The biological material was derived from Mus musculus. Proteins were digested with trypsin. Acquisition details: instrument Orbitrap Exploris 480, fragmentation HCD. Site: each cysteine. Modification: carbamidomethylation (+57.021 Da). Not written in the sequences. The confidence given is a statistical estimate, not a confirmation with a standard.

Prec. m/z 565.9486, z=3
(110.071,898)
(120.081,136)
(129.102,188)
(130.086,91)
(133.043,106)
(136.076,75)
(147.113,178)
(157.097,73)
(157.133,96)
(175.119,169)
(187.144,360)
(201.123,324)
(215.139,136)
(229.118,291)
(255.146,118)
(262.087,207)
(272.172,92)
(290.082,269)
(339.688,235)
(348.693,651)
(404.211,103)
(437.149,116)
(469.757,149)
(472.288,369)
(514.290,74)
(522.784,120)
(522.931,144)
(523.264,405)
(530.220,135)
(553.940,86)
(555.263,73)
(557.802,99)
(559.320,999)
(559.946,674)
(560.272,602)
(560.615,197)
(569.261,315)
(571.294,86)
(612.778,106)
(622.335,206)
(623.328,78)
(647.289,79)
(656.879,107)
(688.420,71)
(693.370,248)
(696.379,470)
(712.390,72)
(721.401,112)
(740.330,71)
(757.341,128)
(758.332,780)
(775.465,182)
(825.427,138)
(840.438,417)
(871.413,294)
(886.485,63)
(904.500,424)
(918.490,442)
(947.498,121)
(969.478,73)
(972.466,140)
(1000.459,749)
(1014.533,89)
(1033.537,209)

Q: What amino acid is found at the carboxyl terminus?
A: Arginine, symbol R.

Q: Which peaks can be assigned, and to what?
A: immonium H (110.071); y1 (175.119); internal SL (201.123); internal DL (229.118); y2-NH3 (255.146); y2 (272.172); y6-H2O++ (339.688); y6++ (348.693); y7-H2O++ (404.211); y8++ (469.757); y4 (472.288); y13+++ (522.931); b4 (530.220); y5 (559.320); prec-H2O+++ (559.946); prec-NH3+++ (560.272); b9++ (569.261); b10++ (612.778); b11-H2O++ (647.289); y6 (696.379); b6 (758.332); y7 (825.427); b7 (871.413); a8 (972.466); b8 (1000.459)

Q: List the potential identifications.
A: EREDLDLEHSSLPR [0.99]